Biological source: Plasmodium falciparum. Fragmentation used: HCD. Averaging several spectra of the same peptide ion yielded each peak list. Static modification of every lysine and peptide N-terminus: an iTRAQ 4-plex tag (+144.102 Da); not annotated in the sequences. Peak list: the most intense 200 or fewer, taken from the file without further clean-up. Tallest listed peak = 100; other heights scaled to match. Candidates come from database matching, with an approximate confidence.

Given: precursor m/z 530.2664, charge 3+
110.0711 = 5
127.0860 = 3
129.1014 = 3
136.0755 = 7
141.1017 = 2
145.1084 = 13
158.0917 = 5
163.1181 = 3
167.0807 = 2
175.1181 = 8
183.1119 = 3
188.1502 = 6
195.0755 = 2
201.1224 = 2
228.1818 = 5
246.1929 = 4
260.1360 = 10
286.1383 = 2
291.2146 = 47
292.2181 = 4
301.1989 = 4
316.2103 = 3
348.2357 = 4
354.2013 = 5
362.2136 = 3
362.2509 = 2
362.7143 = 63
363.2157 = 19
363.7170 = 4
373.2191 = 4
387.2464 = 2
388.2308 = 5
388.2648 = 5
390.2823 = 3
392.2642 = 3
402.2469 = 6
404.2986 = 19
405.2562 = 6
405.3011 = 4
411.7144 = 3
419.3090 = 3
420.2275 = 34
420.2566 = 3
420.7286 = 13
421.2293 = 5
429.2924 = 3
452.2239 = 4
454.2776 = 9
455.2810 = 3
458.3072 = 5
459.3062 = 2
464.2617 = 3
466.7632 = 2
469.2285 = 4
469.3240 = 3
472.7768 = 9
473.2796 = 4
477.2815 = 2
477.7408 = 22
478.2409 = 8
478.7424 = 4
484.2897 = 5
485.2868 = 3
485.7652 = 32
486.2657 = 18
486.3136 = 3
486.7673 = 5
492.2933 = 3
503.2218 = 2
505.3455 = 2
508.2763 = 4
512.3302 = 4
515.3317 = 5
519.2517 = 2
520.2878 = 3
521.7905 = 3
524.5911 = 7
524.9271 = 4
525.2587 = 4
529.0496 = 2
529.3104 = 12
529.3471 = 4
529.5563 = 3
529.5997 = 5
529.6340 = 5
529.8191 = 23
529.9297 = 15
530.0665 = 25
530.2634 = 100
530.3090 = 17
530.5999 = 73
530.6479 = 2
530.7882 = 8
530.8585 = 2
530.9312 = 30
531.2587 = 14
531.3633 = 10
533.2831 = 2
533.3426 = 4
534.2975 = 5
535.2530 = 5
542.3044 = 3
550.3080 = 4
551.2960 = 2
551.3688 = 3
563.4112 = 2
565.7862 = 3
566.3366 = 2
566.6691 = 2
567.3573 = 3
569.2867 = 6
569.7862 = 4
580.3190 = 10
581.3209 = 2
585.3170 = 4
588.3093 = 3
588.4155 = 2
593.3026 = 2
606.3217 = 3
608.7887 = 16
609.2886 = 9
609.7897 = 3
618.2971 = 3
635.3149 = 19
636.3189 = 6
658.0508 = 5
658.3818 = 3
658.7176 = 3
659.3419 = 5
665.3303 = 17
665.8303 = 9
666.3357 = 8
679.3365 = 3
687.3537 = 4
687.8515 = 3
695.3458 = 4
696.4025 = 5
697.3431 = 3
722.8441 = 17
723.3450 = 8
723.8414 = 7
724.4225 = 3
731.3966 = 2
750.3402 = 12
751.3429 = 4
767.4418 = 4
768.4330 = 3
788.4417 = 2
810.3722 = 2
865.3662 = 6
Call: DIFDDDKYNR
How sure: 99%
PTMs: only the fixed ones; Intensity explained: 48%; Cleavages seen: 8 of 9; Order not shown by the fragments: Y8-N9
Identified fragments: 136.0755 -> imm(Y), 145.1084 -> tag ion, 158.0917 -> y1-NH3, 175.1181 -> y1, 260.1360 -> b1, 354.2013 -> y4-NH3^2+, 362.7143 -> y4^2+, 363.2157 -> y4^2+ isotope, 363.7170 -> y4^2+ 2nd isotope, 373.2191 -> b2, 388.2308 -> int(DK), 411.7144 -> y5-NH3^2+, 420.2275 -> y5^2+, 420.7286 -> y5^2+ isotope, 421.2293 -> y5^2+ 2nd isotope, 452.2239 -> y3, 469.2285 -> y6-NH3^2+, 477.7408 -> y6^2+, 478.2409 -> y6^2+ isotope, 478.7424 -> y6^2+ 2nd isotope, 492.2933 -> a3, 520.2878 -> b3, 524.5911 -> precursor-NH3^3+, 524.9271 -> precursor-NH3^3+ isotope, 525.2587 -> precursor-NH3^3+ 2nd isotope, 530.2634 -> precursor^3+, 530.5999 -> precursor^3+ isotope, 535.2530 -> y7^2+, 550.3080 -> int(KYN), 551.2960 -> int(DKY), 569.2867 -> b7^2+, 569.7862 -> b7^2+ isotope, 608.7887 -> y8^2+, 609.2886 -> y8^2+ isotope, 609.7897 -> y8^2+ 2nd isotope, 635.3149 -> b4, 636.3189 -> b4 isotope, 665.3303 -> y9^2+, 665.8303 -> y9^2+ isotope, 666.3357 -> y9^2+ 2nd isotope, 724.4225 -> y4, 750.3402 -> b5, 751.3429 -> b5 isotope, 865.3662 -> b6